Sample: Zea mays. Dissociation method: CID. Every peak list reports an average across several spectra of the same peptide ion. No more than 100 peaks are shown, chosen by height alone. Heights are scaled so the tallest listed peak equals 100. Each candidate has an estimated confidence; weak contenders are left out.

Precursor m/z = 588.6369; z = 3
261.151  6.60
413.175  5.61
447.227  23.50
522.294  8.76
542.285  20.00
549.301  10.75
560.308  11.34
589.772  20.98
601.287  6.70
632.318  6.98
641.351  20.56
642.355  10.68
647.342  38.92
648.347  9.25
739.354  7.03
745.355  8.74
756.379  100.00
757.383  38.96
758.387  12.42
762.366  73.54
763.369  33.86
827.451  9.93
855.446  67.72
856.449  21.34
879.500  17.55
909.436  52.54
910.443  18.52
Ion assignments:
y(2)	261.15
y(3)	447.23
b(5)	542.29
y(4)	560.31
b(6)	641.35
b(6) 13C	642.36
y(5)	647.34
y(5) 13C	648.35
b(7)-NH3	739.35
b(7)	756.38
b(7) 13C	757.38
b(7) 13C2	758.39
y(6)	762.37
y(6) 13C	763.37
a(8)	827.45
b(8)	855.45
b(8) 13C	856.45
y(7)	909.44
y(7) 13C	910.44
Candidate peptides:
#1 KVQEGVDVFDSIWNK [0.99]
Modifications: none
Elemental formula: C80H122N20O25
Theoretical neutral mass: 1762.8890 Da
Share of listed intensity explained: 87%
Bonds covered: 9 of 14
Residues the ladder does not order: K1-G5, N14-K15